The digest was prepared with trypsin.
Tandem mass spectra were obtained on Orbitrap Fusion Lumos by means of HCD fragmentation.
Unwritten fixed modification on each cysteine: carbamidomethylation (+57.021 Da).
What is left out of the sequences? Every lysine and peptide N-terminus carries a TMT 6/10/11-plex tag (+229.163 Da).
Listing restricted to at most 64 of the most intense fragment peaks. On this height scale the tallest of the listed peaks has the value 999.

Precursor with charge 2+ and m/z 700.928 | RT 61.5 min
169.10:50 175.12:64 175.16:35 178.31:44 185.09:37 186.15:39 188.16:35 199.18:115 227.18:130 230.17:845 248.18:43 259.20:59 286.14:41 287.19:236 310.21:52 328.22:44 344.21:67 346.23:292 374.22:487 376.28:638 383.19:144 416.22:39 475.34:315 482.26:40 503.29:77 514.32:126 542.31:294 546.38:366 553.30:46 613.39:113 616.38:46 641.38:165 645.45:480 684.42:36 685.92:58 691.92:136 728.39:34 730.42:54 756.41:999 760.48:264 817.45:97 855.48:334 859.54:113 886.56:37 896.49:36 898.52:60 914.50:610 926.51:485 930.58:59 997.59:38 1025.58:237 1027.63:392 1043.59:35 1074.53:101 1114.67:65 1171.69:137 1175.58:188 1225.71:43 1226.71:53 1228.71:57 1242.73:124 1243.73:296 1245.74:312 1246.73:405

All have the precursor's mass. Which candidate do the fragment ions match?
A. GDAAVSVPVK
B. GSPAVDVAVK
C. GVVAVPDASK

GSPAVDVAVK, candidate B.

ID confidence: 0.99
Annotated peaks: 756.41 (b6); 230.17 (whole tag); 376.28 (y1); 374.22 (b2); 926.51 (b8); 645.45 (y4); 1027.63 (y8); 546.38 (y3); 855.48 (b7); 475.34 (y2); 542.31 (b4); 346.23 (a2); 760.48 (y5); 1025.58 (b9); 287.19 (b1); 641.38 (b5); 383.19 (internal-PAVD); 691.92 (p-H2O++); 514.32 (y8++); 613.39 (a5); 859.54 (y6); 1114.67 (y9); 898.52 (a8); 259.20 (a1); 930.58 (y7); 169.10 (internal-PA); 553.30 (internal-PAVDVA); 286.14 (internal-AVD); 482.26 (internal-PAVDV); 997.59 (a9); 185.09 (internal-SP)